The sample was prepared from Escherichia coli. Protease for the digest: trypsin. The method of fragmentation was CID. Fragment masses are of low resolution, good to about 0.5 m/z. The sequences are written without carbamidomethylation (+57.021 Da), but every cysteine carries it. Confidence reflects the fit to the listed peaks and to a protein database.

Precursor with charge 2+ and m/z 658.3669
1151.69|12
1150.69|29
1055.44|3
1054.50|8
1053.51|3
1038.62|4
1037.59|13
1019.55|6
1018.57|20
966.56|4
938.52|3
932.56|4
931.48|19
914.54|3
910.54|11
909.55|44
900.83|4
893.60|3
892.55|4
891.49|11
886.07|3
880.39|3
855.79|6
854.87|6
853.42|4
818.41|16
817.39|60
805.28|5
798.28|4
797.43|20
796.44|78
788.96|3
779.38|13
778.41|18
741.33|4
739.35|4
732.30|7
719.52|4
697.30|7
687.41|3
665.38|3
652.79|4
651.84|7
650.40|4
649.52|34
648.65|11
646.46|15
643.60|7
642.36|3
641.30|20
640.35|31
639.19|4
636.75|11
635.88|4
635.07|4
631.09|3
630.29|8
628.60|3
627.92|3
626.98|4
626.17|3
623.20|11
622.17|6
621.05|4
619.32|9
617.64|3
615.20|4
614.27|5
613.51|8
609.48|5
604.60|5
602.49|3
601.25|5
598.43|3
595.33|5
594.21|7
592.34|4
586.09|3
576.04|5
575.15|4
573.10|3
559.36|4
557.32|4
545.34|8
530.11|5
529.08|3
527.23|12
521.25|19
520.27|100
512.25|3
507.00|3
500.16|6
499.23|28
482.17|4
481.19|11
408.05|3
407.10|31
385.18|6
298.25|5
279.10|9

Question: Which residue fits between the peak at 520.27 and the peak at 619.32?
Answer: The separation is 99.05, consistent with valine (V) at residue mass 99.07.

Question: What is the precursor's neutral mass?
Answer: The neutral mass is 1314.719 Da, from (m/z − 1.00728) × 2.

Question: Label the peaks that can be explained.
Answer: y2 +IM[+15.9949] at 279.10; y4 +GA at 407.10; y5 +I at 520.27; y6 +V at 619.32; y8 +PT at 817.39; y9 +N at 931.48; y10 +S at 1018.57; b3 +ALI at 298.25; b4 +S at 385.18; b5 +N at 499.23; b7 +PT at 697.30; b8 +V at 796.44; b9 +I at 909.55; b10 +G at 966.56; b11 +A at 1037.59; b12 +I at 1150.69; b5-H2O at 481.19; b8-H2O at 778.41; b9-H2O at 891.49; precursor-H2O++ at 649.52; y4 isotope at 408.05; b5 isotope at 500.16; y5 isotope at 521.25; b8 isotope at 797.43; y8 isotope at 818.41; b9 isotope at 910.54; y9 isotope at 932.56; b11 isotope at 1038.62; b12 isotope at 1151.69

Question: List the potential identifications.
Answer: ALISNPTVIGAIM[+15.9949]
Assignment confidence: 0.99

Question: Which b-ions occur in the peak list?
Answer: b3, b4, b5, b7, b8, b9, b10, b11 and b12.

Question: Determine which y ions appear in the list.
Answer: y2, y4, y5, y6, y8, y9 and y10.

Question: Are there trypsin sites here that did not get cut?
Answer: None.

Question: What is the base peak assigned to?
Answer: The ion observed at m/z 520.27 is y5. It represents the last 5 residues (IGAIM), charge 1+.